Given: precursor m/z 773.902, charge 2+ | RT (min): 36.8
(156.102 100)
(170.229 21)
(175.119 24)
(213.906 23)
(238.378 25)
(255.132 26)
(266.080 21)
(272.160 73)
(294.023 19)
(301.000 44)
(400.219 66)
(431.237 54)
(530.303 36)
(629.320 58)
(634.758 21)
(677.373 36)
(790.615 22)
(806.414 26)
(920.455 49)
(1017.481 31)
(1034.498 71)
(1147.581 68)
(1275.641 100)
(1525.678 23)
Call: AK(+72.02)QLNNEFVANAR
Assignment confidence: 0.90
Modifications: lactylation on K2 | Chemical formula: C66H107N21O22 | Calculated monoisotopic mass: 1545.7900 Da | Share of listed intensity explained: 66% | Cleavages seen: 9 of 12 | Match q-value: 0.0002 | Stretches of unproven order: A1-K2, A10-A12
Peak annotations: 175.119 = y1 | 255.132 = b2-NH3 | 272.160 = b2 | 400.219 = b3 | 431.237 = y4 | 530.303 = y5 | 629.320 = y11-H2O(2+) | 677.373 = y6 | 806.414 = y7 | 920.455 = y8 | 1034.498 = y9 | 1147.581 = y10 | 1275.641 = y11

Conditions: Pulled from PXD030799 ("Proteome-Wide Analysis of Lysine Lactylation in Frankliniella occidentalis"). Sample organism: Frankliniella sp. BIOUG14947-G11. Sample details: material: whole insect; extract: anti-lactyllysine immunoaffinity enrichment. Digestion was done with trypsin. The mass spectrometer used was Q Exactive HF, with HCD as the fragmentation method.